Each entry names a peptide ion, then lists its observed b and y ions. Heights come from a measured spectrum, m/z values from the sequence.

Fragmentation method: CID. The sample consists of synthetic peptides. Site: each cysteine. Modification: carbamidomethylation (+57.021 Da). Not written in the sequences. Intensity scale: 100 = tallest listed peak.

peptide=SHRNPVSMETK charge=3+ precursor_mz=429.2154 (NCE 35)
{147.113, 3} y1;
{191.103, 2} b3^2+;
{225.098, 7} b2;
{248.125, 53} b4^2+;
{248.160, 53} y2;
{296.651, 29} b5^2+;
{298.141, 3} y5^2+;
{346.185, 67} b6^2+;
{377.203, 2} y3;
{381.199, 5} b3;
{389.701, 10} b7^2+;
{396.202, 11} y7^2+;
{453.223, 1} y8^2+;
{455.222, 10} b8^2+;
{495.242, 11} b4;
{508.244, 5} y4;
{519.743, 96} b9^2+;
{531.274, 28} y9^2+;
{570.267, 9} b10^2+;
{592.295, 2} b5;
{595.276, 100} y5;
{599.803, 2} y10^2+;
{691.363, 4} b6;
{694.344, 2} y6;
{778.395, 1} b7;
{791.397, 2} y7;
{905.440, 1} y8;
{909.436, 1} b8;
{1038.479, 1} b9

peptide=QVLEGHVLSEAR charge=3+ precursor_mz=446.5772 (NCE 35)
{175.119, 3} y1;
{228.134, 7} b2;
{246.156, 58} y2;
{332.674, 2} b6^2+;
{337.695, 6} y6^2+;
{341.218, 1} b3;
{375.199, 8} y3;
{406.225, 6} y7^2+;
{434.735, 4} y8^2+;
{438.751, 2} b8^2+;
{462.231, 73} y4;
{470.261, 3} b4;
{482.267, 1} b9^2+;
{527.282, 1} b5;
{546.788, 8} b10^2+;
{555.799, 77} y10^2+;
{575.315, 100} y5;
{582.306, 1} b11^2+;
{605.333, 5} y11^2+;
{664.341, 1} b6;
{674.383, 35} y6;
{763.410, 1} b7;
{811.442, 1} y7;
{868.464, 1} y8;
{876.494, 1} b8;
{997.506, 1} y9

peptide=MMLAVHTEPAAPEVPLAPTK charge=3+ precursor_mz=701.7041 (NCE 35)
{248.160, 1} y2;
{263.088, 1} b2;
{265.171, 1} y5^2+;
{313.697, 2} y6^2+;
{342.172, 1} b6^2+;
{345.213, 5} y3;
{363.231, 1} y7^2+;
{376.172, 1} b3;
{392.696, 1} b7^2+;
{416.250, 1} y4;
{447.209, 1} b4;
{457.217, 2} b8^2+;
{476.279, 100} y9^2+;
{505.744, 1} b9^2+;
{511.798, 17} y10^2+;
{529.334, 1} y5;
{541.262, 5} b10^2+;
{546.278, 1} b5;
{547.316, 1} y11^2+;
{576.781, 29} b11^2+;
{595.843, 15} y12^2+;
{625.307, 2} b12^2+;
{626.387, 41} y6;
{660.364, 1} y13^2+;
{683.337, 4} b6;
{689.828, 8} b13^2+;
{710.888, 1} y14^2+;
{725.456, 9} y7;
{739.363, 20} b14^2+;
{779.417, 1} y15^2+;
{784.384, 1} b7;
{787.889, 1} b15^2+;
{828.951, 1} y16^2+;
{844.431, 2} b16^2+;
{854.498, 4} y8;
{864.470, 2} y17^2+;
{879.950, 12} b17^2+;
{913.427, 9} b8;
{921.012, 15} y18^2+;
{928.476, 2} b18^2+;
{951.551, 42} y9;
{986.532, 2} y19^2+;
{1010.480, 1} b9;
{1022.588, 4} y10;
{1081.517, 8} b10;
{1093.625, 1} y11;
{1152.554, 41} b11;
{1190.678, 1} y12;
{1249.607, 1} b12;
{1378.649, 1} b13;
{1477.718, 1} b14

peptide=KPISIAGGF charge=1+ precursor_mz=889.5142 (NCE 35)
{280.129, 8} y3;
{339.239, 23} b3;
{351.166, 15} y4;
{426.271, 18} b4;
{464.250, 11} y5;
{539.355, 87} b5;
{551.282, 22} y6;
{610.392, 100} b6;
{664.366, 19} y7;
{667.414, 62} b7;
{724.435, 93} b8;
{761.419, 47} y8

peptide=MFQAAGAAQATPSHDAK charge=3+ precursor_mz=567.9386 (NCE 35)
{167.092, 1} y3^2+;
{218.150, 4} y2;
{235.622, 1} y4^2+;
{279.116, 15} b2;
{279.138, 15} y5^2+;
{327.664, 2} y6^2+;
{333.177, 1} y3;
{378.188, 1} y7^2+;
{407.175, 12} b3;
{413.706, 1} y8^2+;
{478.212, 10} b4;
{513.254, 4} y10^2+;
{549.249, 13} b5;
{577.283, 31} y12^2+;
{606.270, 1} b6;
{612.802, 26} y13^2+;
{648.321, 53} y14^2+;
{654.321, 10} y6;
{677.308, 2} b7;
{685.320, 1} b14^2+;
{712.350, 100} y15^2+;
{742.833, 6} b15^2+;
{748.345, 1} b8;
{755.368, 5} y7;
{778.352, 1} b16^2+;
{785.884, 49} y16^2+;
{826.405, 4} y8;
{876.403, 1} b9;
{947.440, 1} b10;
{954.464, 1} y9;
{1025.501, 1} y10;
{1048.488, 1} b11;
{1096.538, 1} y11;
{1145.541, 1} b12;
{1153.560, 1} y12;
{1224.597, 1} y13;
{1232.573, 1} b13;
{1295.634, 1} y14;
{1369.632, 1} b14

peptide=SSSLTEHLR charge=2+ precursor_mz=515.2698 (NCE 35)
{175.071, 12} b2;
{175.119, 12} y1;
{262.103, 8} b3;
{277.656, 1} y4^2+;
{288.203, 14} y2;
{328.180, 6} y5^2+;
{375.187, 3} b4;
{384.722, 15} y6^2+;
{425.262, 39} y3;
{428.214, 83} b8^2+;
{428.238, 83} y7^2+;
{471.754, 15} y8^2+;
{476.235, 3} b5;
{554.305, 42} y4;
{605.278, 1} b6;
{655.352, 100} y5;
{742.337, 8} b7;
{768.436, 24} y6;
{855.421, 41} b8;
{855.468, 41} y7;
{942.500, 1} y8

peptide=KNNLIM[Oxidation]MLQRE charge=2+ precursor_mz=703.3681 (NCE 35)
{243.145, 9} b2;
{292.182, 1} b5^2+;
{304.162, 19} y2;
{357.188, 3} b3;
{412.194, 1} y6^2+;
{431.220, 1} b7^2+;
{432.220, 28} y3;
{468.736, 2} y7^2+;
{470.272, 10} b4;
{525.278, 1} y8^2+;
{545.304, 36} y4;
{582.299, 3} y9^2+;
{583.356, 33} b5;
{629.842, 59} b10^2+;
{639.321, 28} y10^2+;
{676.345, 59} y5;
{730.392, 7} b6;
{823.380, 100} y6;
{861.432, 13} b7;
{936.464, 95} y7;
{974.516, 20} b8;
{1049.548, 27} y8;
{1102.575, 15} b9;
{1163.591, 42} y9;
{1258.676, 2} b10;
{1277.634, 73} y10

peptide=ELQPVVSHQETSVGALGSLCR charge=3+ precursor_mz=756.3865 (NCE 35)
{243.134, 1} b2;
{268.136, 1} y4^2+;
{335.150, 7} y2;
{353.189, 3} y6^2+;
{371.193, 3} b3;
{388.708, 1} y7^2+;
{417.219, 1} y8^2+;
{448.234, 9} y3;
{468.245, 1} b4;
{510.269, 1} y10^2+;
{535.266, 25} y4;
{567.314, 1} b5;
{574.291, 7} b10^2+;
{592.287, 100} y5;
{624.815, 2} b11^2+;
{625.314, 4} y12^2+;
{666.382, 2} b6;
{668.331, 4} b12^2+;
{689.343, 4} y13^2+;
{705.371, 19} y6;
{717.865, 28} b13^2+;
{746.376, 9} b14^2+;
{776.408, 9} y7;
{781.894, 29} b15^2+;
{833.430, 34} y8;
{838.436, 97} b16^2+;
{850.923, 2} y16^2+;
{890.473, 1} b8;
{900.457, 1} y17^2+;
{910.463, 11} b18^2+;
{932.498, 3} y9;
{1013.013, 5} y19^2+;
{1018.532, 2} b9;
{1019.530, 5} y10;
{1120.578, 1} y11;
{1147.574, 1} b10;
{1248.622, 1} b11;
{1249.620, 1} y12;
{1335.654, 1} b12;
{1434.722, 1} b13;
{1491.744, 1} b14